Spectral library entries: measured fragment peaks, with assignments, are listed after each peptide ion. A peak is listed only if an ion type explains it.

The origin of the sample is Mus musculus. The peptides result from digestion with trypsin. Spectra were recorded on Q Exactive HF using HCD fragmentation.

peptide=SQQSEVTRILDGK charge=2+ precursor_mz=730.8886
101.071 25 Q immonium
129.102 52 y1-18
130.086 31 y1-17
147.113 58 y1
173.129 7 internal VT-28
186.124 15 y2-18
198.088 10 b2-18
199.072 12 b2-17
201.124 12 internal VT
204.134 100 y2
216.098 89 b2
217.081 8 internal SE
319.161 38 y3
327.128 13 b3-17
344.156 18 b3
431.188 8 b4
432.245 17 y4
542.215 7 b5-18
545.329 7 y5
614.340 18 y11-18^2+
614.830 26 y11-17^2+
623.346 29 y11^2+
678.860 15 y12-17^2+
721.885 37 p-18^2+
722.385 38 p-18^2+ isotope
802.477 24 y7
901.550 24 y8
916.452 10 b8
1029.526 10 b9
1030.589 26 y9
1099.605 9 y10-18
1117.618 69 y10
1142.623 23 b10
1228.656 17 y11-17
1245.678 51 y11
1257.643 68 b11
Confidence: almost certain, 99%

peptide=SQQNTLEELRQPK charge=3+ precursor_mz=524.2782
101.071 30 Q immonium
102.055 20 E immonium
129.102 59 y1-18
130.086 45 y1-17
147.113 55 y1
188.104 15 a2
198.088 17 b2-18
199.072 18 b2-17
216.098 86 b2
243.110 15 internal QN
243.135 8 internal LE
244.165 44 y2
321.208 9 y5^2+
326.146 11 b3-18
327.131 17 b3-17
344.156 10 b3
355.200 9 y3-17
372.224 8 y3
450.250 30 y7^2+
506.793 28 y8^2+
528.324 18 y4
557.316 38 y9^2+
605.329 14 y10-18^2+
605.831 20 y10-18^2+ isotope
614.339 53 y10^2+
641.408 18 y5
669.362 54 y11-18^2+
669.857 100 y11-17^2+
678.367 72 y11^2+
733.884 33 y12-17^2+
899.498 44 y7
1012.580 27 y8
Confidence: almost certain, 99%

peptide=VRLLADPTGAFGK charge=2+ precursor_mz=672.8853
101.071 4 internal GA-28
101.108 2 K immonium
120.081 33 F immonium
129.066 2 internal GA
129.102 27 y1-18
130.086 15 y1-17
147.113 26 y1
186.124 11 y2-18
187.108 3 y2-17
204.134 42 y2
213.087 3 internal DP
239.150 8 b2-17
256.175 6 b2
327.166 3 internal PTGA
333.194 2 y3-18
351.202 29 y3
422.239 5 y4
424.753 4 b8-18^2+
433.759 2 b8^2+
453.264 10 b9-18^2+
462.271 6 b9^2+
474.235 3 internal PTGAF
479.263 9 y5
482.347 3 b4
497.787 4 b10^2+
553.384 4 b5
580.310 2 y6
650.396 3 b6-18
651.377 2 b6-17
663.875 6 p-18^2+
668.408 100 b6
677.361 55 y7
792.393 4 y8
863.425 4 y9
866.506 3 b8
923.529 11 b9
966.575 13 a10
976.517 3 y10
994.568 29 b10
1089.590 3 y11
1113.642 12 a11
1141.638 14 b11
1170.669 2 a12
1198.655 8 b12
Confidence: almost certain, 99%

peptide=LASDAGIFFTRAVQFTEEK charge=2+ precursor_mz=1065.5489
120.081 28 F immonium
129.102 40 y1-18
130.086 20 y1-17
147.113 50 y1
157.134 22 a2
185.129 23 b2
258.145 38 y2-18
272.159 13 b3
276.157 53 y2
369.177 11 b4-18
387.188 45 b4
405.199 27 y3
497.237 17 b6-18
506.243 51 y4
515.248 31 b6
545.294 14 y9-18^2+
600.336 18 a7
628.327 14 b7
653.321 46 y5
764.350 17 y6-17
781.377 30 y6
872.454 100 y15^2+
880.444 12 y7
973.481 27 y17^2+
1008.991 15 y18^2+
1056.543 42 p-18^2+
1349.713 43 b13
1355.702 32 y11
1477.788 50 b14
1502.760 51 y12
1624.838 28 b15
1725.908 14 b16
1854.943 22 b17
Confidence: almost certain, 99%